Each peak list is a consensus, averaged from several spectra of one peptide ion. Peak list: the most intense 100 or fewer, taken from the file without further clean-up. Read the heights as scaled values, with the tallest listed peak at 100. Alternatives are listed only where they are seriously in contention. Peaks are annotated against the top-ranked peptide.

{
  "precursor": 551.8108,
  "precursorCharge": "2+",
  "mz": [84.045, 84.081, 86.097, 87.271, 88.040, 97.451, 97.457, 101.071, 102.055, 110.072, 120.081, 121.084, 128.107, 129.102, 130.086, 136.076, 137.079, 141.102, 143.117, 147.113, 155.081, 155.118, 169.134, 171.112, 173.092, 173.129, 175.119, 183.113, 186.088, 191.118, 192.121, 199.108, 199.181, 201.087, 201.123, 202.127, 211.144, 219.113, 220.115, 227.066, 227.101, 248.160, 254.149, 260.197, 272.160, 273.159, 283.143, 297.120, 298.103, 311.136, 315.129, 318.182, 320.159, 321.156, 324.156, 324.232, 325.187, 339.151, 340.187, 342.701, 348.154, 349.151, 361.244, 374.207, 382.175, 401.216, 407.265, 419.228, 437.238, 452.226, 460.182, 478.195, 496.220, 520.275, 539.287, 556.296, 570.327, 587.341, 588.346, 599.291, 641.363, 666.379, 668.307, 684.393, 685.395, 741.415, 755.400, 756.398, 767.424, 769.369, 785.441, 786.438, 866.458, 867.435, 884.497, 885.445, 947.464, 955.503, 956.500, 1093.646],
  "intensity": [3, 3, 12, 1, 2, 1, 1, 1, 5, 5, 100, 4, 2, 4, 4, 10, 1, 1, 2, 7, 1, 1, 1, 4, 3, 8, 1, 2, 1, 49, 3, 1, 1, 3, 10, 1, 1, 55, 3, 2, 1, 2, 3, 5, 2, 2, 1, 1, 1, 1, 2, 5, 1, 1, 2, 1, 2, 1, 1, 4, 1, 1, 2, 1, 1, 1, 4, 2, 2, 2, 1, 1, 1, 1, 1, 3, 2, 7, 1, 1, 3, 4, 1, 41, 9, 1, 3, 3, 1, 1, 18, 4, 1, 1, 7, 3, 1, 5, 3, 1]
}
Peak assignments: y1 +K = 147.113, y2 +T = 248.160, y3 +L = 361.244, y5 +PE = 587.341, y6 +P = 684.393, y6²⁺ = 342.701, y7 +T = 785.441, b2 +FA = 219.113, b3 +V = 318.182, b4 +T = 419.228, y1-H2O = 129.102, y1-NH3 = 130.086, y6-H2O = 666.379, y7-H2O = 767.424, b4-H2O = 401.216, a2 = 191.118, internal AV-CO = 143.117, internal AV = 171.112, internal VT-CO = 173.129, internal VT-H2O = 183.113, internal TP = 199.108, internal VT = 201.123, internal PE = 227.101, internal AVT-H2O = 254.149, internal AVT = 272.160, internal PPE = 324.156, internal PEL = 340.187, internal PPEL = 437.238, immonium E-H2O = 84.045, immonium K-NH3 = 84.081, immonium L/I = 86.097, immonium E = 102.055, immonium F = 120.081, immonium F iso1 = 121.084, a2 iso1 = 192.121, internal VT iso1 = 202.127, b2 iso1 = 220.115, y5 iso1 = 588.346, y6 iso1 = 685.395, y7 iso1 = 786.438
Best match: FAVTPPELTK, high
PTMs: none; Formula: C52H83N11O15; Calculated monoisotopic mass: 1101.6070 Da; Bonds covered: 7 of 9; Protein match: 2,3-bisphosphoglycerate-dependent phosphoglycerate mutase (gpmA, P62707); Protein's organism: Escherichia coli; Residues the ladder does not order: F1-A2, P6-E7

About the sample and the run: In terms of species, the sample is from Escherichia coli. MS2 fragmentation method: HCD.